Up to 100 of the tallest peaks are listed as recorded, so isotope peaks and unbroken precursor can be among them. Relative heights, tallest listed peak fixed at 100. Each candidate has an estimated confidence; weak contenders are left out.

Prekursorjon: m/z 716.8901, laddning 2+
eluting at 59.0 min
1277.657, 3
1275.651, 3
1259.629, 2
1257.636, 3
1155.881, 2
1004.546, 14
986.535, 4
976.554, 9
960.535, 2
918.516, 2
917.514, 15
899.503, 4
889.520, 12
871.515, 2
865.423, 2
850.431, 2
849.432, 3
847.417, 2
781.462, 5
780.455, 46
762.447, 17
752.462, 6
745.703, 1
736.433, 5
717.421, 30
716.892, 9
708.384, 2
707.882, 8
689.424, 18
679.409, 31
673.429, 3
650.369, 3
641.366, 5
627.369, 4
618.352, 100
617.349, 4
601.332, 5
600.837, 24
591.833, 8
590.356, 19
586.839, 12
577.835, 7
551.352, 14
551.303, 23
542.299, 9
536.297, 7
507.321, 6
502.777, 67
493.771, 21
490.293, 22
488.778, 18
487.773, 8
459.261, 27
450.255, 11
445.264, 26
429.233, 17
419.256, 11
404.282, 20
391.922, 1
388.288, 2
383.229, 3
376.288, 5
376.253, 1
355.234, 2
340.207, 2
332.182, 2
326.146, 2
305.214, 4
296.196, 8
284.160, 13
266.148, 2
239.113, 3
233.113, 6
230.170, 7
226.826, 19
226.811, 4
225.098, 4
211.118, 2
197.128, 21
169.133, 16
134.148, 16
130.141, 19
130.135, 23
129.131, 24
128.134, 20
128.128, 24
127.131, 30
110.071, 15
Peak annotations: 233.113 [y2 +VD], 332.182 [y3 +V], 429.233 [y4 +P], 404.282 [b1 +[+304.2071]-V], 551.352 [b2 +F], 679.409 [b3 +Q], 780.455 [b4 +T], 917.514 [b5 +H], 459.261 [b5++], 1004.546 [b6 +S], 502.777 [b6++], 551.303 [b7++ +P], 600.837 [b8++ +V], 650.369 [b9++ +V], 762.447 [b4-H2O], 899.503 [b5-H2O], 450.255 [b5-H2O++], 986.535 [b6-H2O], 493.771 [b6-H2O++], 542.299 [b7-H2O++], 591.833 [b8-H2O++], 641.366 [b9-H2O++], 376.288 [a1], 752.462 [a4], 889.520 [a5], 976.554 [a6], 707.882 [precursor-H2O++], 716.892 [precursor++], 169.133 [int PV-CO], 197.128 [int PV], 211.118 [int TH-CO], 225.098 [int HS], 239.113 [int TH], 266.148 [int SPV-H2O], 284.160 [int SPV], 296.196 [int PVV], 326.146 [int THS], 383.229 [int SPVV], 110.071 [imm(H)], 305.214 [whole tag], 127.131 [tag reporter], 128.128 [tag reporter], 128.134 [tag reporter], 129.131 [tag reporter], 130.135 [tag reporter], 130.141 [tag reporter], 134.148 [tag reporter], 708.384 [precursor-H2O++ iso1], 781.462 [b4 iso1], 918.516 [b5 iso1]
Possible peptides:
  [+304.2071]-VFQTHSPVVD (confident)
Modifications: a TMTpro tag on the N-terminus
Chemical formula: C59[13C]7H102N14[15N]2O19
Theoretical neutral mass: 1431.7683 Da
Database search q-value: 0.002
Peptide ends: one end was not made by the enzyme
Order not fixed by the main ion series: none

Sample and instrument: Enzyme: trypsin. MS used: Orbitrap Fusion Lumos.